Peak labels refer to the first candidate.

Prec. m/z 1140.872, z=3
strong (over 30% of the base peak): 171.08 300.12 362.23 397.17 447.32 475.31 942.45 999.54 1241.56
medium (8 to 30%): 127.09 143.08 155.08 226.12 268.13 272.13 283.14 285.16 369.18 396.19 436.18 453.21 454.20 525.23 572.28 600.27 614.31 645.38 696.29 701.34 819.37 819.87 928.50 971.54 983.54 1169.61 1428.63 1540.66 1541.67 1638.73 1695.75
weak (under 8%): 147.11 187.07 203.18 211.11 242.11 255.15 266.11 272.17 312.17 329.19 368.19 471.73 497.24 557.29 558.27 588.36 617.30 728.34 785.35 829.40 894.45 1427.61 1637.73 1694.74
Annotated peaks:
- internal GP-CO, 127.09
- internal P[Oxidation]G-CO, 143.08
- internal GP, 155.08
- internal P[Oxidation]G, 171.08
- internal GE, 187.07
- internal PP[Oxidation], 211.11
- internal PQ, 226.12
- internal P[Oxidation]GA, 242.11
- y2-NH3, 255.15
- internal P[Oxidation]GP, 268.13
- y2, 272.17
- internal GPQ, 283.14
- internal P[Oxidation]GE, 300.12
- y3-NH3, 312.17
- y3, 329.19
- b1, 362.23
- internal P[Oxidation]GPQ, 396.19
- internal P[Oxidation]GP[Oxidation]P[Oxidation], 397.17
- a2, 447.32
- internal P[Oxidation]GPQG, 453.21
- internal P[Oxidation]GP[Oxidation]P[Oxidation]G, 454.20
- y10++, 471.73
- b2, 475.31
- internal P[Oxidation]GP[Oxidation]P[Oxidation]GA, 525.23
- y5, 557.29
- b3, 588.36
- internal P[Oxidation]GPQGF, 600.27
- y6, 614.31
- b4, 645.38
- y7, 701.34
- y17++, 819.37
- y17++ M+1, 819.87
- y9, 829.40
- b7, 928.50
- y10, 942.45
- a8, 971.54
- b8, 999.54
- b10, 1169.61
- y13, 1241.56
- y15, 1427.61
- y16, 1540.66
- y16 M+1, 1541.67
- y17, 1637.73
- y17 M+1, 1638.73
- y18, 1694.74
- y18 M+1, 1695.75
Interpretation: [iTRAQ8plex]-GLP[Oxidation]GP[Oxidation]P[Oxidation]GAP[Oxidation]GPQGFQGPP[Oxidation]GEP[Oxidation]GEP[Oxidation]GASGPMGPR (low, 40%)
Measured neutral mass: 3419.594 Da

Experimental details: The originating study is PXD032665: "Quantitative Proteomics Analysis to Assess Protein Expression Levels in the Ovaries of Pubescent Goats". The specimen is from Capra hircus. Experimental condition: strain: Anhui white goat; material: ovary; itraq mix: prepubertal and pubertal ovaries. Proteins were digested with trypsin. What were the spectra measured on? Q Exactive HF.